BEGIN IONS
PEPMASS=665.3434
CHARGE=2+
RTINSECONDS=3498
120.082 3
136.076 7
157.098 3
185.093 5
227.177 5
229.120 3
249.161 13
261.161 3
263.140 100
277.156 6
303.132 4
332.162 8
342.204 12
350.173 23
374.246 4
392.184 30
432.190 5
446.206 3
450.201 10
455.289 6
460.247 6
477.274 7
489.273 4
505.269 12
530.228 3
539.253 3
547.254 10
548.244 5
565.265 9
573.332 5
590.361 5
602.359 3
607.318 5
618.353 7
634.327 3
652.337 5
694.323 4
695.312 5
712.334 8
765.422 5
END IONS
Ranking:
1. LYDLLFTNSPF: 99%
Modifications: none | Theoretical neutral mass: 1328.6653 Da | Error: +5.3 ppm | Explained intensity: 87% | Backbone bonds with an ion: 7 of 10 | Organism: Homo sapiens | Observed mass: 1328.672 Da | Order not shown by the fragments: L1-Y2, T7-N8, P10-F11
Annotation:
m/z 120.082: Imm-F
m/z 136.076: Imm-Y
m/z 157.098: int(SP-CO)
m/z 185.093: int(SP)
m/z 227.177: int(LL)
m/z 229.120: int(DL)
m/z 249.161: a2
m/z 261.161: int(LF)
m/z 263.140: y2
m/z 277.156: b2
m/z 303.132: int(TNS)
m/z 332.162: y3-H2O
m/z 342.204: int(DLL)
m/z 350.173: y3
m/z 374.246: int(LLF)
m/z 392.184: b3
m/z 446.206: y4-H2O
m/z 450.201: int(FTNS)
m/z 477.274: a4
m/z 489.273: int(DLLF)
m/z 505.269: b4
m/z 547.254: y5-H2O
m/z 565.265: y5
m/z 590.361: a5
m/z 618.353: b5
m/z 694.323: y6-H2O
m/z 695.312: y6-NH3
m/z 712.334: y6
m/z 765.422: b6

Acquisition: The sample is from Homo sapiens. MS/MS fragmentation: HCD.